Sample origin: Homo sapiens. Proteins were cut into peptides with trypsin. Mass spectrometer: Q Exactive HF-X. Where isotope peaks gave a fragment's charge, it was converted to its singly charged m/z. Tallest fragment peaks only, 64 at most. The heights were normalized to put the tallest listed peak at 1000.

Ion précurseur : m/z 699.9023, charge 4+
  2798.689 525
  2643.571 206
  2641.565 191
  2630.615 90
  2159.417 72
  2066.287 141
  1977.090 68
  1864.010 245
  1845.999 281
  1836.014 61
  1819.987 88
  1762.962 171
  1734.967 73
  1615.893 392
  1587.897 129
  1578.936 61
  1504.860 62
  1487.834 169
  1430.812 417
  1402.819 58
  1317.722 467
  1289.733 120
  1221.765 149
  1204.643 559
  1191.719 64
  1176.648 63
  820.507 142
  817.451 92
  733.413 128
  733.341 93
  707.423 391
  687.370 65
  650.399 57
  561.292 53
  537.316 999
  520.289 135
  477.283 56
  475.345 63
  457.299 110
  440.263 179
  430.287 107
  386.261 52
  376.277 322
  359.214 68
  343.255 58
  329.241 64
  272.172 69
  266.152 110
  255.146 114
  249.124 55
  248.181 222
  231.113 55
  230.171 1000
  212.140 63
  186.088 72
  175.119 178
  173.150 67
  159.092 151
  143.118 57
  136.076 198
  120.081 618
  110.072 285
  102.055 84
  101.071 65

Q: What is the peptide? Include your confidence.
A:
* [TMT6plex]-EMAGDNK[TMT6plex]LLGQFTLIGIPPAPR | 99%

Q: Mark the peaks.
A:
y1 175.119
y2 272.172
y4 440.263
y5 537.316
y6 650.399
y7 707.423
y8 820.507
b1 359.214
b3 561.292
b5 733.341
b7 1204.643
b8 1317.722
b9 1430.812
b10 1487.834
b11 1615.893
b12 1762.962
b13 1864.010
b14 1977.090
y2-NH3 255.146
y5-NH3 520.289
b13-H2O 1845.999
a7 1176.648
a8 1289.733
a9 1402.819
a11 1587.897
a12 1734.967
a13 1836.014
int(GQ) 186.088
int(FT-H2O) 231.113
int(FT) 249.124
int(PPA) 266.152
imm. Q 101.071
imm. E 102.055
imm. F 120.081
cleaved tag 230.171

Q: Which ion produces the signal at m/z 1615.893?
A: The signal at m/z 1615.893 is annotated b11: the first 11 residues (EMAGDNKLLGQ), charge 1+.

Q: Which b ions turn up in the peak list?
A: b1, b3, b5, b7, b8, b9, b10, b11, b12, b13 and b14.

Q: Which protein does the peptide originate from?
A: Stress-70 protein, mitochondrial (HSPA9, P38646), residues 492 to 513.